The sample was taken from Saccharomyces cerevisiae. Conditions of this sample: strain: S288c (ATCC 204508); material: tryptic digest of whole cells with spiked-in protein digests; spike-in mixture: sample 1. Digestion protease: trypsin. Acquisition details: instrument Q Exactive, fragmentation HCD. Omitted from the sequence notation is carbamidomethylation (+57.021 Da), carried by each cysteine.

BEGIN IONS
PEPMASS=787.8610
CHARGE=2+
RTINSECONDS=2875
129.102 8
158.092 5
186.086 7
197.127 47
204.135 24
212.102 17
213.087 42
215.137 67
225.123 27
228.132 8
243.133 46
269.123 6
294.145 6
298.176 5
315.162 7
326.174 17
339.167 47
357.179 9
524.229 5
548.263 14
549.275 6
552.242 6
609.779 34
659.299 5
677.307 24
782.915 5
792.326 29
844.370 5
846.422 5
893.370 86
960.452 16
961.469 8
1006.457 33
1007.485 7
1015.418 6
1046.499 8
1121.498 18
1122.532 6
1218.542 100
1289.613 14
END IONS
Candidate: ELNPDITDETNEGK
Certainty: confident
Modifications: none
Molecular formula: C64H103N17O29
Error: -2.1 ppm
Bonds covered: 9 of 13
Residues the ladder does not order: E1-L2, T10-E12, G13-K14
Ion assignments:
ion	m/z
y1-H2O	129.10
y2	204.14
int. NP	212.10
int. PD	213.09
a2	215.14
b2-H2O	225.12
int. LN	228.13
b2	243.13
y3-H2O	315.16
b3-H2O	339.17
b3	357.18
y5	548.26
y10-H2O²⁺	552.24
y11²⁺	609.78
y6-H2O	659.30
y6	677.31
y7	792.33
y8	893.37
y9	1006.46
y10	1121.50
y11	1218.54